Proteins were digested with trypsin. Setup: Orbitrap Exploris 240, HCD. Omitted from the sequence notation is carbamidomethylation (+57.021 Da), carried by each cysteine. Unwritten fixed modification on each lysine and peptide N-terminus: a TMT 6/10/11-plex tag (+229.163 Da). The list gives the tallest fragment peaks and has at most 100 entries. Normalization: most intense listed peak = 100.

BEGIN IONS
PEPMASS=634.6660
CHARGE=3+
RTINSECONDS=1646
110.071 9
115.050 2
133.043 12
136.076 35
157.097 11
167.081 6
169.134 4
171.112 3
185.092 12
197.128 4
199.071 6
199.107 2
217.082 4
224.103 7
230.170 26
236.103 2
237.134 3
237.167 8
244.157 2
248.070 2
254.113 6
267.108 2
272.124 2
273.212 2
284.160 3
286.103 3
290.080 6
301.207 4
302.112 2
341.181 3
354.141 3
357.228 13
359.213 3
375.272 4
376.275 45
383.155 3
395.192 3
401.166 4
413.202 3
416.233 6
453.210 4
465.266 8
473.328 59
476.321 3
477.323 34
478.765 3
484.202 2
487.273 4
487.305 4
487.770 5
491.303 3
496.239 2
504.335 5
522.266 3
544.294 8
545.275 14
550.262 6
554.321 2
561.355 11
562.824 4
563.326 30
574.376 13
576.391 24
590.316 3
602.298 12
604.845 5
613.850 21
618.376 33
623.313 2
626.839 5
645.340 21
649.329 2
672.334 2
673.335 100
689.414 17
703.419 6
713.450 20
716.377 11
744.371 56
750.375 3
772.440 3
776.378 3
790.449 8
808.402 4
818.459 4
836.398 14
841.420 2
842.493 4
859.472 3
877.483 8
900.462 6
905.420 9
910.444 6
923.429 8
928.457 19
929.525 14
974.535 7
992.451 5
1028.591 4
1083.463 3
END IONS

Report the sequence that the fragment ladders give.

The neutral mass calculated from the precursor m/z 634.6660 and charge 3+ is 1900.976 Da.

y series, C-terminal end first, starting from the mass of water plus a proton (19.018):
y1 376.275: +357.257 = K(+229.16)
y2 473.328: +97.053 = P
y3 574.376: +101.048 = T
y4 703.419: +129.043 = E
y5 790.449: +87.030 = S
y6 877.483: +87.034 = S
y7 974.535: +97.052 = P
Interval from the last y ion to the full peptide (MH+): 927.45 = a stretch that the mass alone does not identify

The b ions, taken from the N-terminus, build up from a proton (1.007):
b1 301.207: +300.200 = A with the terminal +229.16
b3 545.275: +244.068 = tentatively D + E, order unknown
b4 602.298: +57.023 = G
b5 673.335: +71.037 = A
b6 744.371: +71.036 = A
b7 841.420: +97.049 = P
b8 928.457: +87.037 = S

Result: A(244.068 Da)GAAPSPSSETPK, incomplete where a mass is shown.

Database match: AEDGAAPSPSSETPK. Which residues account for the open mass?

244.068 = ED (calculated 244.070)
Calculated mass 1900.978 Da; observed 1900.976 Da.

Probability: 98%
Ion assignments: 376.28 is y1; 473.33 is y2; 237.17 is y2++; 574.38 is y3; 703.42 is y4; 790.45 is y5; 877.48 is y6; 974.54 is y7; 487.77 is y7++; 301.21 is b1; 545.28 is b3; 602.30 is b4; 673.34 is b5; 744.37 is b6; 841.42 is b7; 928.46 is b8; 772.44 is y5-H2O; 859.47 is y6-H2O; 478.77 is y7-H2O++; 910.44 is b8-H2O; 273.21 is a1; 645.34 is a5; 716.38 is a6; 900.46 is a8; 254.11 is internal SPS-H2O; 272.12 is internal SPS; 401.17 is internal PSSE; 230.17 is whole tag
Looks chimeric with: TCVADESAANCDK, charge 3, m/z 633.63; its peaks: 491.30 is y2; 590.32 is b3; 776.38 is b5; 905.42 is b6; 992.45 is b7